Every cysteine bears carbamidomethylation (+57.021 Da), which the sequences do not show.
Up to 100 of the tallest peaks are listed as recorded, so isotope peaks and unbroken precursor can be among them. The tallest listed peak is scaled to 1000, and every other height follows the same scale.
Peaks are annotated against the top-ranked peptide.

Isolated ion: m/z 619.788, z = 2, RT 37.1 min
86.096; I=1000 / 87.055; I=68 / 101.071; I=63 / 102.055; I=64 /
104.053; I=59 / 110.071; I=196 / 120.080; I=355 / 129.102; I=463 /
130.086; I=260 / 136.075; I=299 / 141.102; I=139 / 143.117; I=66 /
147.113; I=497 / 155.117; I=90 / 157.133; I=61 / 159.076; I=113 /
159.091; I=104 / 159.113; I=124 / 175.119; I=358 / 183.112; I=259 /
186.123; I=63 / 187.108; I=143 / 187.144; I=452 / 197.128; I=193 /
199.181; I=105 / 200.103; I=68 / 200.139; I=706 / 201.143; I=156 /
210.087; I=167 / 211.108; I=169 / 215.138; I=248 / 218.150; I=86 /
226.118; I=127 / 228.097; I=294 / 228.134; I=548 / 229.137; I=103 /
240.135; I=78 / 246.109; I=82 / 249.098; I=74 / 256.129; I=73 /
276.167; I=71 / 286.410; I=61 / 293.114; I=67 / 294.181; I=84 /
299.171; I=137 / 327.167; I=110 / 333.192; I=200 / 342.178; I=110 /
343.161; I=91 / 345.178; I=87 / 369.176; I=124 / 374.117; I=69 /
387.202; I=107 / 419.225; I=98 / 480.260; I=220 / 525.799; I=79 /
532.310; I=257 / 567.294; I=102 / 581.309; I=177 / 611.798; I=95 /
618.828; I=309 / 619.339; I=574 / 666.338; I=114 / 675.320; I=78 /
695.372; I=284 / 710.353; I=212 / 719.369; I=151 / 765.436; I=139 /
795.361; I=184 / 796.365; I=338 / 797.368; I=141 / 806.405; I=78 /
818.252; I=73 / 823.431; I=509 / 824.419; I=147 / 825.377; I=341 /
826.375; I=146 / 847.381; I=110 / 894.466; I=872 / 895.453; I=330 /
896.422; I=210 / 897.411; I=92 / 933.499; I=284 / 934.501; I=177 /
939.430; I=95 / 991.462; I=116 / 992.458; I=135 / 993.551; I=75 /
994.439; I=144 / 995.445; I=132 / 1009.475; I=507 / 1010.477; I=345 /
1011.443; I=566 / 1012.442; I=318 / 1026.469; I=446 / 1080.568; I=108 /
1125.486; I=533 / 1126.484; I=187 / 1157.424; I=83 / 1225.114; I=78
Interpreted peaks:
  147.113 y1
  333.192 y2
  480.260 y3
  581.309 y4
  710.353 y5
  825.377 y6
  896.422 y7
  1011.443 y8
  1125.486 y9
  228.134 b2
  343.161 b3
  129.102 y1-H2O
  130.086 y1-NH3
  211.108 b2-NH3
  200.139 a2
  86.096 immonium L/I
  87.055 immonium N
  102.055 immonium E
  120.080 immonium F
  159.091 immonium W
  201.143 a2 isotope
  229.137 b2 isotope
  826.375 y6 isotope
  1012.442 y8 isotope
  1126.484 y9 isotope
What it could be:
* INDADETFWK (high)
PTMs: none | Share of listed intensity explained: 37% | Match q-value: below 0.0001 | Residues the ladder does not order: none

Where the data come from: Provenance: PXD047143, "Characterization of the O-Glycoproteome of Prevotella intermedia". Material from Prevotella intermedia ATCC 25611 = DSM 20706 was analysed. Sample conditions: strain: ATCC 25611. Proteins were proteolysed with trypsin. Instrument | Orbitrap Fusion Lumos.